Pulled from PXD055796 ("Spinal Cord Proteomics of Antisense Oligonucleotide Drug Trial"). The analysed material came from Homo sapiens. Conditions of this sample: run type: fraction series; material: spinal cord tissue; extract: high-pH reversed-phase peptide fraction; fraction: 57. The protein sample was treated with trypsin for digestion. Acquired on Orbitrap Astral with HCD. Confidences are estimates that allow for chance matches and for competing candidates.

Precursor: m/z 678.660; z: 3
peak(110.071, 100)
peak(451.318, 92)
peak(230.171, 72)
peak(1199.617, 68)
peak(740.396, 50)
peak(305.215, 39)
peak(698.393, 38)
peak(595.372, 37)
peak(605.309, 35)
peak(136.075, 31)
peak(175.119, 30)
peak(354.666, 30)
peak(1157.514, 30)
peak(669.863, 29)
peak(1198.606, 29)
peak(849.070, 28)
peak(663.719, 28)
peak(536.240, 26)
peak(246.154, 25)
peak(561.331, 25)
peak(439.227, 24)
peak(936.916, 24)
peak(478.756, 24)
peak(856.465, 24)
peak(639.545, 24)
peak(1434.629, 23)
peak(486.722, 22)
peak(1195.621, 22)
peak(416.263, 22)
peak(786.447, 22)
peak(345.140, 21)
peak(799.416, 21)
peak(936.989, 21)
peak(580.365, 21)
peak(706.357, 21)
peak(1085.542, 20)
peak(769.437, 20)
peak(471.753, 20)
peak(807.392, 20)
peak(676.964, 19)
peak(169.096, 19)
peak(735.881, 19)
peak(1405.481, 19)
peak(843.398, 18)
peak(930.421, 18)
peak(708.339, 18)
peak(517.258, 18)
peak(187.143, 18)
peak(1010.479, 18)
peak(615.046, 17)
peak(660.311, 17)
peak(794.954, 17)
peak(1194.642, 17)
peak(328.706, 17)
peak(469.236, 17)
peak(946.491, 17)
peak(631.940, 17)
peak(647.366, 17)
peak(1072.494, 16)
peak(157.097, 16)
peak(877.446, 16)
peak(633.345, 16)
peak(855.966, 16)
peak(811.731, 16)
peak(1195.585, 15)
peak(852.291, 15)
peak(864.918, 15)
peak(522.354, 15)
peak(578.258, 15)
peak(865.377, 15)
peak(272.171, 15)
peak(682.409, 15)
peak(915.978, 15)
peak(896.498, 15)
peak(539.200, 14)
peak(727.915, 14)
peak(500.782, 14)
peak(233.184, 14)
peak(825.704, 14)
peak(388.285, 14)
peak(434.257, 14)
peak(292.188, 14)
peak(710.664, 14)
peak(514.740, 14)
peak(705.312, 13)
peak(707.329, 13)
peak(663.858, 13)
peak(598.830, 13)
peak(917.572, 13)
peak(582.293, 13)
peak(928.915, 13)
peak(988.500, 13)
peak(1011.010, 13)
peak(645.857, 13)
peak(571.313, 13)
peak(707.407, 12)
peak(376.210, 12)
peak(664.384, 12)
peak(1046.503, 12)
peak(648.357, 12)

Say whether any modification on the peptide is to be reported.
Yep: a TMTpro tag on the N-terminus, carbamidomethylation on C1, carbamidomethylation on C10 and a TMTpro tag on K12.

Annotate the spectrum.
451.318 y(1)+ +K[TMTpro]
580.365 y(2)+ +E
740.396 y(3)+ +C[Carbamidomethyl]
877.446 y(4)+ +H
439.227 y(4)++
582.293 y(7)++ +TGQ
708.339 b(4)+
1157.514 b(8)+
988.500 y(5)-NH3+
110.071 Imm-H
136.075 Imm-Y
305.215 cleaved tag

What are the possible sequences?
[TMTpro]-C[Carbamidomethyl]DAGYTGQHC[Carbamidomethyl]EK[TMTpro] (high, 99%)

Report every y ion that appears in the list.
y1, y2, y3, y4 and y7.

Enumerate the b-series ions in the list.
b4 and b8.